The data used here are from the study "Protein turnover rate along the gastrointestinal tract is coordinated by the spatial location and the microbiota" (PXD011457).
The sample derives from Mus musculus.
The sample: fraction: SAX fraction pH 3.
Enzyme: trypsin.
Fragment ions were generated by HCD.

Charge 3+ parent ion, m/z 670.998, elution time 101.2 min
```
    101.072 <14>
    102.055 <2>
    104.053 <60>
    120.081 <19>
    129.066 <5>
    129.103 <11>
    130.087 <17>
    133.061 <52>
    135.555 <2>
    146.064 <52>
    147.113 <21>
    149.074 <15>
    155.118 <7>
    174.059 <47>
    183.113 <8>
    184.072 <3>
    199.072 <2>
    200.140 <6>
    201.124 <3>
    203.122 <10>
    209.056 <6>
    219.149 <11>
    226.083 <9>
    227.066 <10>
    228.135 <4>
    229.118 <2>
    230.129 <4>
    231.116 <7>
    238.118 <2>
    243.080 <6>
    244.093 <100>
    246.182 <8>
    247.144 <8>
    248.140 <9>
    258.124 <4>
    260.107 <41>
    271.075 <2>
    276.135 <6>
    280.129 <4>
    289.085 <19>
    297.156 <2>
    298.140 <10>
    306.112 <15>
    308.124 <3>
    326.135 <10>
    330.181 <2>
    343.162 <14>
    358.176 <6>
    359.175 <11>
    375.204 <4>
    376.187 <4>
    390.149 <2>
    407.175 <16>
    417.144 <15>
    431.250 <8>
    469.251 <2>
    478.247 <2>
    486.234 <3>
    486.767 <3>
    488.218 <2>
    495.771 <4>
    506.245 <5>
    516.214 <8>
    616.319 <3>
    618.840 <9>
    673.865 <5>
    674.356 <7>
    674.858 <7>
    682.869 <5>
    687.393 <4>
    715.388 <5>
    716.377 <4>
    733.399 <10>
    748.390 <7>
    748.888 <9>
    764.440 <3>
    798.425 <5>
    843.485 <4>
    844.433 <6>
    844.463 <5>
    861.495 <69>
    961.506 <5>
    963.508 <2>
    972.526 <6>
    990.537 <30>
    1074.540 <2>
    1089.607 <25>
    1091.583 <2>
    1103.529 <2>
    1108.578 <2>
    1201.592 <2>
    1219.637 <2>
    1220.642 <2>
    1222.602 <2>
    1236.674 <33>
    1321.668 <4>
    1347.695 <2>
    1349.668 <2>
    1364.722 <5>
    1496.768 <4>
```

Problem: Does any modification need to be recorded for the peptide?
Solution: Yes, the peptide is modified: acetylation on the N-terminus.

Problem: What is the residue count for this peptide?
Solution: 16 amino acid residues.

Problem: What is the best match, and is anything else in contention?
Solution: (ac)-MDQVMQFVEPSRQFVK
Conf.: 0.99

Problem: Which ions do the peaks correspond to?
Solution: 101.07 = imm Q, 102.06 = imm E, 104.05 = imm M, 120.08 = imm F, 129.10 = y1-H2O, 130.09 = y1-NH3, 146.06 = a1, 147.11 = y1, 174.06 = b1, 200.14 = int(QV-CO), 201.12 = int(VE-CO), 203.12 = int(VM-CO), 219.15 = int(FV-CO), 228.14 = int(QV), 229.12 = int(VE), 231.12 = int(VM), 244.09 = int(DQ), 246.18 = y2, 247.14 = int(FV), 248.14 = int(QF-CO), 260.11 = int(MQ), 271.08 = b2-H2O, 276.14 = int(QF), 289.09 = b2, 343.16 = int(DQV), 358.18 = int(FVE-H2O), 359.18 = int(QVM), 375.20 = int(QFV), 376.19 = int(FVE), 407.18 = int(MQF), 417.14 = b3, 431.25 = y7^2+, 469.25 = int(PSRQ), 486.77 = y8-H2O^2+, 488.22 = a4, 495.77 = y8^2+, 506.25 = int(VMQF), 516.21 = b4, 616.32 = int(PSRQF), 618.84 = y10^2+, 673.87 = y11-H2O^2+, 674.36 = y11-NH3^2+, 674.86 = y11-NH3^2+ 13C, 682.87 = y11^2+, 715.39 = int(PSRQFV), 748.39 = y12^2+, 748.89 = y12^2+ 13C, 764.44 = y6, 843.49 = y7-H2O, 844.46 = y7-NH3, 861.50 = y7, 972.53 = y8-H2O, 990.54 = y8, 1089.61 = y9, 1219.64 = y10-NH3, 1220.64 = y10-NH3 13C, 1236.67 = y10, 1347.70 = y11-NH3, 1364.72 = y11